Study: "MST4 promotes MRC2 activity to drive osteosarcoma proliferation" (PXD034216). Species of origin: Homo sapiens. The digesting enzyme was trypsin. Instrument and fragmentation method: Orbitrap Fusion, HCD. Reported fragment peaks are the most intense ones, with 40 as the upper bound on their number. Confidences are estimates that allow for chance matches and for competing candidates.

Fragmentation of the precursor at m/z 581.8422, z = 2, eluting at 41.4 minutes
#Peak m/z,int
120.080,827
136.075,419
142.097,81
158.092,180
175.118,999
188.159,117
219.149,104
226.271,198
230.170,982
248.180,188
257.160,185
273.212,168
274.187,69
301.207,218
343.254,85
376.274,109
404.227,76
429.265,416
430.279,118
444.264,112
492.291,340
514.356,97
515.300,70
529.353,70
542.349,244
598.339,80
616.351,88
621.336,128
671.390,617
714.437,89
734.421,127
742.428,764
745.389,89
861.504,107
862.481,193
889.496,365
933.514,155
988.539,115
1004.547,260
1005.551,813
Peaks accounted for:
y1+: 175.118
y2+: 274.187
y4+: 492.291
y5+: 621.336
y6+: 734.421
y7+: 862.481
b1+: 301.207
b2+: 429.265
b3+: 542.349
b4+: 671.390
b5+: 742.428
b6+: 889.496
y1-NH3+: 158.092
y2-NH3+: 257.160
y3-NH3+: 404.227
a1+: 273.212
a3+: 514.356
a5+: 714.437
a6+: 861.504
Imm-F: 120.080
tag ion: 230.170
Interpretation: [TMT6plex]-AQIEAFVR (almost certain, 99%)
Modifications: a TMT 6/10/11-plex tag on the N-terminus
Share of listed intensity explained: 69%
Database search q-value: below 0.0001
Protein: DIS3-like exonuclease 1 (DIS3L, Q8TF46)
Residues: 255-262
Measured neutral mass: 1161.670 Da
Residues the ladder does not order: none